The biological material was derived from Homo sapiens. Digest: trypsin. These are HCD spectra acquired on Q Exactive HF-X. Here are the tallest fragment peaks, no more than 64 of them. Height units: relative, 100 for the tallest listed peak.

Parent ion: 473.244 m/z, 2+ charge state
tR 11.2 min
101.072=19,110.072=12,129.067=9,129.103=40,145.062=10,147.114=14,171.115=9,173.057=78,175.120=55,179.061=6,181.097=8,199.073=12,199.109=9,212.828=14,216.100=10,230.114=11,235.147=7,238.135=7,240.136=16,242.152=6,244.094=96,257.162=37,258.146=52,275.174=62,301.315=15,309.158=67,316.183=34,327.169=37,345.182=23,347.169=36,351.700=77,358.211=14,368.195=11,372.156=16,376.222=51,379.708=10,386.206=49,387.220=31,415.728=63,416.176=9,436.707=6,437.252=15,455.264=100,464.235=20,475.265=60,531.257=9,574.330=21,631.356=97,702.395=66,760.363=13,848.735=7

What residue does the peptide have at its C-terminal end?
R (arginine).

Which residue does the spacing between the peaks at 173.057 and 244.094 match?
The distance between the peaks is 71.037, which fits the residue mass of alanine (A), 71.037.

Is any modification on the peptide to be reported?
None.

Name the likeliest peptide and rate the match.
* DGAAGVKGDR, probability 99%

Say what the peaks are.
y1: 175.12
y3: 347.17
y4: 475.27
y5: 574.33
y6: 631.36
y6²⁺: 316.18
y7: 702.40
y7²⁺: 351.70
y8²⁺: 387.22
y9²⁺: 415.73
b2: 173.06
b3: 244.09
b5: 372.16
a2: 145.06
a3: 216.10
p-H2O²⁺: 464.24
internal GA-CO: 101.07
internal GA: 129.07

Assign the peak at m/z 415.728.
m/z 415.728 corresponds to y9²⁺, i.e. the last 9 residues (GAAGVKGDR), charge 2+.

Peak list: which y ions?
y1, y3, y4, y5, y6, y7, y8 and y9.

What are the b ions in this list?
b2, b3 and b5.